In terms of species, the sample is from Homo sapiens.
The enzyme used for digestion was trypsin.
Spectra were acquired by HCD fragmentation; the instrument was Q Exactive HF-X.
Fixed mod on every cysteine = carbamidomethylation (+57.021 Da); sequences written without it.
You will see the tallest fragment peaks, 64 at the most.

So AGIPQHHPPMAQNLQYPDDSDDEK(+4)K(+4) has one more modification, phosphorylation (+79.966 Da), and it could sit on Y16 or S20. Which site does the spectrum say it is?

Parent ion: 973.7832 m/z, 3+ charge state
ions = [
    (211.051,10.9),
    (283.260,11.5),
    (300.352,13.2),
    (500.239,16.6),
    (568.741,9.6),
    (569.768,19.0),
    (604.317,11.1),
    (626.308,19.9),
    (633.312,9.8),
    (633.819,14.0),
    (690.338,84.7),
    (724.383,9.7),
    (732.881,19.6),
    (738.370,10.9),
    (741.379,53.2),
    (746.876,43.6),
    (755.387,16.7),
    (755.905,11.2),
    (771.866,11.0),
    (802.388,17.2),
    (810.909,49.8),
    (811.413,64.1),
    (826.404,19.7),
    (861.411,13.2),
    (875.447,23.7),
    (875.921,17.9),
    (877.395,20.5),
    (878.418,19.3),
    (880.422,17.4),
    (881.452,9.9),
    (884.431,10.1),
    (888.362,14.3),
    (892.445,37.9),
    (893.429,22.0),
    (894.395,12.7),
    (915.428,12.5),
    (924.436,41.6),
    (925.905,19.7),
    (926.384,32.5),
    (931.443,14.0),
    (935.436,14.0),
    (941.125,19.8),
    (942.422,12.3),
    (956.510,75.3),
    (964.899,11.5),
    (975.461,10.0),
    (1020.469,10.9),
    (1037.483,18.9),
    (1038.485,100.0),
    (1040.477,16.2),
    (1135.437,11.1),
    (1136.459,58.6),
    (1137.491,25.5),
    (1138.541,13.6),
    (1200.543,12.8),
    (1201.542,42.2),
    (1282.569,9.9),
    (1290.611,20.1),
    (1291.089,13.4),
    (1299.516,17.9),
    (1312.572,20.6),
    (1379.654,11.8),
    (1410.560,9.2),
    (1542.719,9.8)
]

S20, not Y16, is consistent with y9++ at 568.741, b16++ at 892.445 and y9+ at 1136.459. The site turns out to be S20: AGIPQHHPPMAQNLQYPDDS(ph)DDEK(+4)K(+4).

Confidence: 99%
Peak assignments: [(283.260, "y2+"), (1136.459, "y9+"), (568.741, "y9++"), (1299.516, "y10+"), (1291.089, "y21++"), (604.317, "b6+"), (741.379, "b7+"), (633.312, "b12++"), (1379.654, "b13+"), (690.338, "b13++"), (746.876, "b14++"), (810.909, "b15++"), (892.445, "b16++"), (826.404, "y7-H3PO4+"), (1038.485, "y9-H3PO4+"), (1201.542, "y10-H3PO4+"), (1410.560, "y11-NH3+"), (878.418, "y15-H3PO4++"), (1282.569, "y21-NH3++"), (1290.611, "y22-H3PO4++"), (738.370, "b14-NH3++"), (802.388, "b15-NH3++"), (941.125, "p-H3PO4+++"), (500.239, "int. PQHH"), (633.819, "b12++ isotope"), (811.413, "b15++ isotope")]